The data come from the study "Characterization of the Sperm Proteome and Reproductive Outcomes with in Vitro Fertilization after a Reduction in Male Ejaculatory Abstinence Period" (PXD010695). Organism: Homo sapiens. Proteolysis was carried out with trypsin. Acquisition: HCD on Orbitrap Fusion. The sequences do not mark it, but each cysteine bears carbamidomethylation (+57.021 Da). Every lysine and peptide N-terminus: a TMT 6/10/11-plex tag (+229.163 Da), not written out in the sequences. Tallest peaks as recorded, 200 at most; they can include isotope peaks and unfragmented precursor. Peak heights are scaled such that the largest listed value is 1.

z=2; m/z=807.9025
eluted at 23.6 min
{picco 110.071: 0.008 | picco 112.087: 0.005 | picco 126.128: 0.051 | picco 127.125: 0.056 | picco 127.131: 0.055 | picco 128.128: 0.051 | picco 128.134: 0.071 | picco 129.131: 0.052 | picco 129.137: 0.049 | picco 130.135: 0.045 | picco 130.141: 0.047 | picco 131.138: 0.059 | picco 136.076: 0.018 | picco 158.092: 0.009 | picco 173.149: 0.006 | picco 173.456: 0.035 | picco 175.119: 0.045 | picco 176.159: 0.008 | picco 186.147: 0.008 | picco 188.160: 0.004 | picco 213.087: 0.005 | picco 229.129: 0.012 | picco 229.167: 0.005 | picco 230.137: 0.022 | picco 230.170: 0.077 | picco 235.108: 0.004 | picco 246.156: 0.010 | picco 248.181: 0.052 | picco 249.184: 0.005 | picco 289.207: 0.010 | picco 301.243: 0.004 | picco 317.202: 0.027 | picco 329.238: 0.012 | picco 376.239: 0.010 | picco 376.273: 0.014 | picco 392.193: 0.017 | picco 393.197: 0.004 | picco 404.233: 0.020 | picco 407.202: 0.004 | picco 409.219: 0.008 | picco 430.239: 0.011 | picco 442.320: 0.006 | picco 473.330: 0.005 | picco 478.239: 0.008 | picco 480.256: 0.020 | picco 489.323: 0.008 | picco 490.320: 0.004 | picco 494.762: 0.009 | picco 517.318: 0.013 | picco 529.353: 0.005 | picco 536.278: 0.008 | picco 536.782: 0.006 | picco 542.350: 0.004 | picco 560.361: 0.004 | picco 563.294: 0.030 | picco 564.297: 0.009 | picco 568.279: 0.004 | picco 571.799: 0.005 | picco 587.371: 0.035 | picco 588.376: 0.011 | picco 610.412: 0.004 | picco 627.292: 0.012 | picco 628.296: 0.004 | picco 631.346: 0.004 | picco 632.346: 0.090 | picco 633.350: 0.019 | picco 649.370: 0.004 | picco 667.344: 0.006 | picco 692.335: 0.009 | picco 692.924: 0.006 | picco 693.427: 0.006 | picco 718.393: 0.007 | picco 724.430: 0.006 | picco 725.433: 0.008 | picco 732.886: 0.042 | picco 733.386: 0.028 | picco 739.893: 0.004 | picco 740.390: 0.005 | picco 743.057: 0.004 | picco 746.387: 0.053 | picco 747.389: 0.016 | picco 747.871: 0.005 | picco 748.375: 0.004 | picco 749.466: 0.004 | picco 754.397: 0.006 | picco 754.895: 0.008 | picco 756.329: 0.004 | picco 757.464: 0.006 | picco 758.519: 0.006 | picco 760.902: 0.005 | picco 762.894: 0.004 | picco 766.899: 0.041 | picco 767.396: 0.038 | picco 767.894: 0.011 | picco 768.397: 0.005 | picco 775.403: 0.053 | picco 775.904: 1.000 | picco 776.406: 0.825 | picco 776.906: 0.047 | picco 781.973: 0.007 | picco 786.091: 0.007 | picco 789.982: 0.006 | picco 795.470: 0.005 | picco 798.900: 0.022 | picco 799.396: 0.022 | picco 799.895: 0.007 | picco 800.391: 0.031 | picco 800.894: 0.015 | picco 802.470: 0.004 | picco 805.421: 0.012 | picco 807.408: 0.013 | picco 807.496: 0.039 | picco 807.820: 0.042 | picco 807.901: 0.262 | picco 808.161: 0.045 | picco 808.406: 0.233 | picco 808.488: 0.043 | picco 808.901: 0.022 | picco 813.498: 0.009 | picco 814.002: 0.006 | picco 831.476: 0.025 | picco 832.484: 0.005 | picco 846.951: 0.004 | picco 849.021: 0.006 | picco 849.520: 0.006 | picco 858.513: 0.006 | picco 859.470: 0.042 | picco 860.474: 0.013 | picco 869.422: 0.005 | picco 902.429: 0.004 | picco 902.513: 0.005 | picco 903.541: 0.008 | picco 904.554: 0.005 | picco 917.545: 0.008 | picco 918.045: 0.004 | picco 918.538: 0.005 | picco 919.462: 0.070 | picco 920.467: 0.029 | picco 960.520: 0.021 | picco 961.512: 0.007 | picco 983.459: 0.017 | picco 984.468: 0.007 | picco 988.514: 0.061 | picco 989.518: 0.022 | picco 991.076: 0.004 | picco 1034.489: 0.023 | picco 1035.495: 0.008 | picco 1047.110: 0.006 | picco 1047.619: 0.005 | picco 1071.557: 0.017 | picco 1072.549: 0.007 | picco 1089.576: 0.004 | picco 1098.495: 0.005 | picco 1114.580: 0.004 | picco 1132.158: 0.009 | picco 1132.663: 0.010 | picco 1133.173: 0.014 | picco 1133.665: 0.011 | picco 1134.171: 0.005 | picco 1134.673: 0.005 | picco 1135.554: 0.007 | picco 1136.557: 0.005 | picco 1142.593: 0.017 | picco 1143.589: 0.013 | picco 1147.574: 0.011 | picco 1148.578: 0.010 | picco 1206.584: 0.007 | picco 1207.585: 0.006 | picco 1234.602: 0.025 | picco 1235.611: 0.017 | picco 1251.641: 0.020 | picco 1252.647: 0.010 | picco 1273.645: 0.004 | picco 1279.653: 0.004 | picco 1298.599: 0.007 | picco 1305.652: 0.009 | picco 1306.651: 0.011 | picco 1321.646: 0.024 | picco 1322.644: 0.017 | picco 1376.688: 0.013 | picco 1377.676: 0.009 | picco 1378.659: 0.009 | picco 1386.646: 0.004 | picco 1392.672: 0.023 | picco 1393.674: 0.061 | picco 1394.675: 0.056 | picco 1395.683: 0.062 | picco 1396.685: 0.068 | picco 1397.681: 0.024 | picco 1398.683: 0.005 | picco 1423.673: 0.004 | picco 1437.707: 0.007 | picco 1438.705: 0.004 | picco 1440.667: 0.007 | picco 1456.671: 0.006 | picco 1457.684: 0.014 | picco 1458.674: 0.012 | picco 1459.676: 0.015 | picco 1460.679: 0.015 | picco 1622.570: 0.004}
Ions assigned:
  175.119 y1
  246.156 y2
  409.219 y3
  480.256 y4
  627.292 y5
  756.329 y6
  869.422 y7
  983.459 y8
  1098.495 y9
  1298.599 y11
  317.202 b1
  404.233 b2
  517.318 b3
  632.346 b4
  746.387 b5
  859.470 b6
  988.514 b7
  1135.554 b8
  1206.584 b9
  158.092 y1-NH3
  229.129 y2-NH3
  392.193 y3-NH3
  563.294 y5-CH4SO
  692.335 y6-CH4SO
  805.421 y7-CH4SO
  919.462 y8-CH4SO
  1034.489 y9-CH4SO
  1147.574 y10-CH4SO
  1234.602 y11-CH4SO
  1071.557 b8-CH4SO
  1142.593 b9-CH4SO
  1305.652 b10-CH4SO
  1376.688 b11-CH4SO
  289.207 a1
  376.239 a2
  489.323 a3
  718.393 a5
  831.476 a6
  960.520 a7
  775.904 prec-CH4SO 2+
  798.900 prec-H2O 2+
  807.901 prec 2+
  112.087 imm. R-NH3
  136.076 imm. Y
  230.170 cleaved tag
  126.128 reporter ion
  127.125 reporter ion
  127.131 reporter ion
  128.128 reporter ion
  128.134 reporter ion
  129.131 reporter ion
  129.137 reporter ion
  130.135 reporter ion
  130.141 reporter ion
  131.138 reporter ion
  393.197 y3-NH3 isotope
  564.297 y5-CH4SO isotope
  628.296 y5 isotope
  633.350 b4 isotope
  747.389 b5 isotope
  776.406 prec-CH4SO 2+ isotope
  776.906 prec-CH4SO 2+ 2nd isotope
  799.396 prec-H2O 2+ isotope
  799.895 prec-H2O 2+ 2nd isotope
  808.406 prec 2+ isotope
  808.901 prec 2+ 2nd isotope
  832.484 a6 isotope
  860.474 b6 isotope
  920.467 y8-CH4SO isotope
  984.468 y8 isotope
  989.518 b7 isotope
  1035.495 y9-CH4SO isotope
  1136.557 b8 isotope
  1143.589 b9-CH4SO isotope
  1148.578 y10-CH4SO isotope
  1207.585 b9 isotope
  1235.611 y11-CH4SO isotope
  1306.651 b10-CH4SO isotope
Putative IDs:
1. SSLDNIEM(ox)AYAR	confident
PTMs: oxidation on M8
Intensity explained: 72%
Bonds covered: 11 of 11
Source protein: Nuclear pore complex protein Nup93 (NUP93, Q8N1F7)
Position in protein: 176-187
Protein's organism: Homo sapiens
Neutral mass: 1613.790 Da
Stretches of unproven order: none